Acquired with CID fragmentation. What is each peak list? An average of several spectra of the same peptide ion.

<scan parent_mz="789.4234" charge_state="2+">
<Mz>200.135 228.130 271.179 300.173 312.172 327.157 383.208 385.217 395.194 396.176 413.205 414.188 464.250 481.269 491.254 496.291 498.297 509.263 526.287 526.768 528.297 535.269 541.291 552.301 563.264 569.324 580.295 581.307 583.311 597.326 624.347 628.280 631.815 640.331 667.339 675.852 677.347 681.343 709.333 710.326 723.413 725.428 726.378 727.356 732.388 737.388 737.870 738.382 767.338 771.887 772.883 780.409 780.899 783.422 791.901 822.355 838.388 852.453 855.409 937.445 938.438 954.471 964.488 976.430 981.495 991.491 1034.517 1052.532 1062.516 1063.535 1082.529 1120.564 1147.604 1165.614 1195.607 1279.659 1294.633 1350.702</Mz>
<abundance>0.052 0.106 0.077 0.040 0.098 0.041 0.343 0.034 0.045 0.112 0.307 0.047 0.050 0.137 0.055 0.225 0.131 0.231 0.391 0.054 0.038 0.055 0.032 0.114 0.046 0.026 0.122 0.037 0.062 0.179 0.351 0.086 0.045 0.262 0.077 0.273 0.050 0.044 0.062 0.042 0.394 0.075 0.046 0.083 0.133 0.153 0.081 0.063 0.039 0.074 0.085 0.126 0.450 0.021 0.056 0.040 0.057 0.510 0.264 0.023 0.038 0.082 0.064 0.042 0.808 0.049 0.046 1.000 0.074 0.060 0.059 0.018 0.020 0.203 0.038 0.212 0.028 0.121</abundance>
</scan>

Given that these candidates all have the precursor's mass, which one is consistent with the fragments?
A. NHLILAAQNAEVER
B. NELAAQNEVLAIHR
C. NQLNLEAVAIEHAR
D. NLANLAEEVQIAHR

D: NLANLAEEVQIAHR. Totals of matched b and y ions: 1 for A, 4 for B, 5 for C and 25 for D.

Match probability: 99%
Marked peaks: a2 = 200.14; b2 = 228.13; y2 = 312.17; y3 = 383.21; a4 = 385.22; b4-H2O = 395.19; b4-NH3 = 396.18; b4 = 413.21; y8(2+) = 491.25; y4 = 496.29; a5 = 498.30; b5-NH3 = 509.26; b5 = 526.29; y9(2+) = 526.77; a6 = 569.32; b6-NH3 = 580.30; b6-NH3 13C = 581.31; y10(2+) = 583.31; b6 = 597.33; y5 = 624.35; y11-NH3(2+) = 631.82; y11(2+) = 640.33; y12-NH3(2+) = 667.34; y12(2+) = 675.85; b7-NH3 = 709.33; b7-NH3 13C = 710.33; y6 = 723.41; y13(2+) = 732.39; precursor-H2O(2+) = 780.41; precursor-NH3(2+) = 780.90; b8-NH3 = 838.39; y7 = 852.45; b8 = 855.41; b9-NH3 = 937.45; b9 = 954.47; y8 = 981.50; y9-H2O = 1034.52; y9 = 1052.53; b10 = 1082.53; y10-H2O = 1147.60; y10 = 1165.61; b11 = 1195.61; y11 = 1279.66; y12 = 1350.70